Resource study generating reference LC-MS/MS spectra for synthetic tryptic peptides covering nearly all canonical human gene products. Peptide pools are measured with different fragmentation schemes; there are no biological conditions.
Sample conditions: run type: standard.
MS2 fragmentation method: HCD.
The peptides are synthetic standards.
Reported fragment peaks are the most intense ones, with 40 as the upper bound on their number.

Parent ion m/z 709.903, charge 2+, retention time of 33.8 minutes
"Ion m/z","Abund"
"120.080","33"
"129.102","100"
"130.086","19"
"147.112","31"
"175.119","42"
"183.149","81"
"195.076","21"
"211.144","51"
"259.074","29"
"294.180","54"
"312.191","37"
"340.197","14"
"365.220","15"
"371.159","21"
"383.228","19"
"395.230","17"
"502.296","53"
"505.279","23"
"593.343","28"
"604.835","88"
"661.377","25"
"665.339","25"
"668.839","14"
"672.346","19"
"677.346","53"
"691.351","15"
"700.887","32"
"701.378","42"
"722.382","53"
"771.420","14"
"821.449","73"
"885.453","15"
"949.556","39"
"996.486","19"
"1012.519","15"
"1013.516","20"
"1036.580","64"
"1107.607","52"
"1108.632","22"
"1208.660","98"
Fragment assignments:
  175.119 y1 +R
  593.343 y5
  722.382 y6 +E
  821.449 y7 +V
  949.556 y8 +K
  1036.580 y9 +S
  1107.607 y10 +A
  1208.660 y11 +T
  604.835 y11++
  661.377 y12++ +I
  211.144 b2 +PI
  312.191 b3 +T
  383.228 b4 +A
  294.180 b3-H2O
  365.220 b4-H2O
  183.149 a2
  120.080 imm F
Likeliest peptide: PITASKVEFAISR
Confidence: almost certain
Not ruled out: none
Modifications: none; Backbone bonds with an ion: 9 of 12; Neutral mass: 1417.791 Da; Order not fixed by the main ion series: F9-S12